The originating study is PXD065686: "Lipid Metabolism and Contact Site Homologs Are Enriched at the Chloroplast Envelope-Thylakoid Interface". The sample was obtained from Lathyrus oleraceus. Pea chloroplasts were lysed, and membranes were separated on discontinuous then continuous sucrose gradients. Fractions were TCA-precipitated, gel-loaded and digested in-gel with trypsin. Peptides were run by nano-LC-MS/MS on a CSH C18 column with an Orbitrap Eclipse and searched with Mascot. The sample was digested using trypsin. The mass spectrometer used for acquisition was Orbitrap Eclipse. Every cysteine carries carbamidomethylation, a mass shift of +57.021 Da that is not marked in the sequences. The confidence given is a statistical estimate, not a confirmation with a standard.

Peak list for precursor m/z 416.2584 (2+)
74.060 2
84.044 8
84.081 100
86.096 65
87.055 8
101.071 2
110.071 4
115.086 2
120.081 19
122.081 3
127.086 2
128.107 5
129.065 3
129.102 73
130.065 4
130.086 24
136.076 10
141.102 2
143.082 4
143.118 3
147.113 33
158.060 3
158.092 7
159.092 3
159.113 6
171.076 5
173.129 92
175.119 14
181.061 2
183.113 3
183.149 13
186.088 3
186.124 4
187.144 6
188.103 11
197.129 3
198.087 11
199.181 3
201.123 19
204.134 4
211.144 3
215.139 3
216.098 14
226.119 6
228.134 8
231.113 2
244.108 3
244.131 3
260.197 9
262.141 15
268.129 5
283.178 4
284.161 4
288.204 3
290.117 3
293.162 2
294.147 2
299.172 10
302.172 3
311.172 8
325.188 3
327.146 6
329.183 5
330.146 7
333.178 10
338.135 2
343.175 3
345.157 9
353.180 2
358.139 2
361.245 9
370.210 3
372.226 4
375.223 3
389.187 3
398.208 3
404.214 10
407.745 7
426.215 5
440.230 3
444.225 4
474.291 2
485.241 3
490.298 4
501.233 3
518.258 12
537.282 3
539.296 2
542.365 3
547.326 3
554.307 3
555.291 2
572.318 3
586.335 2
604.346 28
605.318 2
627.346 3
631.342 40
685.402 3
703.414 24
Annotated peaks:
m/z 74.060: imm(T)
m/z 84.081: imm(K-NH3)
m/z 86.096: imm(L/I)
m/z 129.102: y(1)-H2O
m/z 130.086: y(1)-NH3
m/z 147.113: y(1)
m/z 159.092: imm(W)
m/z 211.144: b(2)-NH3
m/z 260.197: y(2)
m/z 327.146: int. GWT-H2O
m/z 343.175: int. VGW
m/z 345.157: int. GWT
m/z 361.245: y(3)
m/z 407.745: parent-NH3++
m/z 444.225: int. VGWT
m/z 547.326: y(4)
m/z 554.307: b(5)-H2O
m/z 555.291: b(5)-NH3
m/z 572.318: b(5)
m/z 586.335: y(5)-H2O
m/z 604.346: y(5)
m/z 685.402: b(6)
m/z 703.414: y(6)
Interpretation: KVGWTIK
Confidence: 0.99
Mods: none; Chemical formula: C40H66N10O9; Theoretical neutral mass: 830.5014 Da; Mass error: +1.0 ppm; Backbone bonds with an ion: 6 of 6; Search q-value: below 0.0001; Protein: Magnesium-protoporphyrin IX methyltransferase C-terminal domain-containing protein (KIW84_071032, A0A9D4VH96); Location: 293-299; Taxon: Pisum sativum; Order not shown by the fragments: none